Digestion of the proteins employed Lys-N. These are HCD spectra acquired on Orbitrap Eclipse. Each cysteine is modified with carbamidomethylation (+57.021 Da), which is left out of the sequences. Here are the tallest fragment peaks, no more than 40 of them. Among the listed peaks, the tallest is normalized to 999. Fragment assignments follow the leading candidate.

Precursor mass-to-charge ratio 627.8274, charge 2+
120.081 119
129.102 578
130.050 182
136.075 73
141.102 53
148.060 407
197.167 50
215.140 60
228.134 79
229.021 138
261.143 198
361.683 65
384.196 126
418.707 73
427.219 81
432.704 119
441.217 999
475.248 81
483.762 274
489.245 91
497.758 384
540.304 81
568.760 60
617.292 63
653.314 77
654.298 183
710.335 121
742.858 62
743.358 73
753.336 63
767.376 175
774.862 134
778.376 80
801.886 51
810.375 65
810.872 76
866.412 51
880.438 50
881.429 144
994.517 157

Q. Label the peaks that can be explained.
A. 148.060: y1 +E | 261.143: y2 +L | 654.298: b5 | 767.376: b6 +L | 384.196: b6++ | 881.429: b7 +N | 441.217: b7++ | 994.517: b8 +L | 497.758: b8++ | 130.050: y1-H2O | 432.704: b7-NH3++ | 489.245: b8-NH3++ | 228.134: internal-LN

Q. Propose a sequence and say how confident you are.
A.
1) KVCEHLNLLE: 0.99

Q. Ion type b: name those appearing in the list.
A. b5, b6, b7 and b8.

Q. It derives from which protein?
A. Band 4.1-like protein 2 (EPB41L2, O43491), residues 246 to 255; it is shared, with other genes numbering 1.